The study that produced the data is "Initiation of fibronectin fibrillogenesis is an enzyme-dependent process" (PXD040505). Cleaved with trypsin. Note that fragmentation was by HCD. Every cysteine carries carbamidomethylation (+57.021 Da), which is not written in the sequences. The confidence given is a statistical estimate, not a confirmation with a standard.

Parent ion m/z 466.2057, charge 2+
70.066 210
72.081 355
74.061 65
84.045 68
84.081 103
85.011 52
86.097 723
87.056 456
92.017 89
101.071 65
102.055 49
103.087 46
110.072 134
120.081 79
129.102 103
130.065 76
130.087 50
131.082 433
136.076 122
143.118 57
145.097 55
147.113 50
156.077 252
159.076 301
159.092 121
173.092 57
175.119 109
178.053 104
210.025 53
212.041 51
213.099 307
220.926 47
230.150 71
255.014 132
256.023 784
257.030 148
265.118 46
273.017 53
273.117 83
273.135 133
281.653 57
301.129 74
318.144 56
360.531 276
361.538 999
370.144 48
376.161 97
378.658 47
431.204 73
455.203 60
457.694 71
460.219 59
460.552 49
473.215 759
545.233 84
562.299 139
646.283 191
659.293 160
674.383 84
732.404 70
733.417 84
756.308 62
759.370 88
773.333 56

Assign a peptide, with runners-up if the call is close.
SANWPYGH (0.99)

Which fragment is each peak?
[(70.066, "Imm-P"), (87.056, "Imm-N"), (110.072, "Imm-H"), (131.082, "a2"), (136.076, "Imm-Y"), (156.077, "y1"), (159.076, "b2"), (159.092, "Imm-W"), (213.099, "y2"), (273.117, "b3"), (318.144, "internal-PYG"), (376.161, "y3"), (378.658, "y6-NH3²⁺"), (455.203, "y4-H2O"), (457.694, "precursor-NH3²⁺"), (473.215, "y4"), (659.293, "y5"), (756.308, "y6-NH3"), (773.333, "y6")]

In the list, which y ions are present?
y1, y2, y3, y4, y5 and y6.

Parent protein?
Lysyl oxidase homolog 3 (LOXL3, P58215), residues 567 to 574.

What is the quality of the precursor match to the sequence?
The calculated m/z is 466.2065, so the error is -1.7 ppm.